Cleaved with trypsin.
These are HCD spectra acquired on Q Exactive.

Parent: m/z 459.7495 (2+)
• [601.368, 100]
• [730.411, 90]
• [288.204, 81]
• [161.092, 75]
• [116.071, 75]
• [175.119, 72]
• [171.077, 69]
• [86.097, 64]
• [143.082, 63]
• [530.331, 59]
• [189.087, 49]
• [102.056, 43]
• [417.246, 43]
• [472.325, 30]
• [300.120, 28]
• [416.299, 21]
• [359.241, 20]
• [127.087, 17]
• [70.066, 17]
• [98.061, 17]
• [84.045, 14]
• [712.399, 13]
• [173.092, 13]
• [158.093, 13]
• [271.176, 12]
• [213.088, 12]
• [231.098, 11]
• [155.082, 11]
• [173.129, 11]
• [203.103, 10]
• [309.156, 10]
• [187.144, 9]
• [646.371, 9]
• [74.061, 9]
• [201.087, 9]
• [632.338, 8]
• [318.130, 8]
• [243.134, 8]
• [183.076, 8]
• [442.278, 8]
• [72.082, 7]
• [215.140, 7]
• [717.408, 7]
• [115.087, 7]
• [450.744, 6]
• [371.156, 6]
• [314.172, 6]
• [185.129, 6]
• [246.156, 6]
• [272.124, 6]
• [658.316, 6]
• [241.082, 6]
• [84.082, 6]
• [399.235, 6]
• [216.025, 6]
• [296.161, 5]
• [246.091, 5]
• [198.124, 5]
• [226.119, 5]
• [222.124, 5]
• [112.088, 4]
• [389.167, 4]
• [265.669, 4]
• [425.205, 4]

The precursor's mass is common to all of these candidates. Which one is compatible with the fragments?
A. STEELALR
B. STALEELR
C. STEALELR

The answer is STEALELR, option C. Ion matches (b and y): 8 for A, 5 for B and 10 for C.

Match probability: 0.99
Ion assignments: Imm-T at 74.061; Imm-E-H2O at 84.045; Imm-L/I at 86.097; Imm-E at 102.056; Imm-R-NH3 at 112.088; y1-NH3+ at 158.093; a2+ at 161.092; b2-H2O+ at 171.077; internal EA-CO at 173.092; y1+ at 175.119; internal EA-H2O at 183.076; internal AL at 185.129; b2+ at 189.087; internal EA at 201.087; internal TE-CO at 203.103; internal TE-H2O at 213.088; internal LE-CO at 215.140; internal TE at 231.098; internal LE at 243.134; y4++ at 265.669; y2-NH3+ at 271.176; y2+ at 288.204; internal EAL-H2O at 296.161; b3-H2O+ at 300.120; internal EAL at 314.172; b3+ at 318.130; b4-H2O+ at 371.156; b4+ at 389.167; y3-H2O+ at 399.235; y3+ at 417.246; precursor-H2O++ at 450.744; y4+ at 530.331; y5+ at 601.368; y6-H2O+ at 712.399; y6+ at 730.411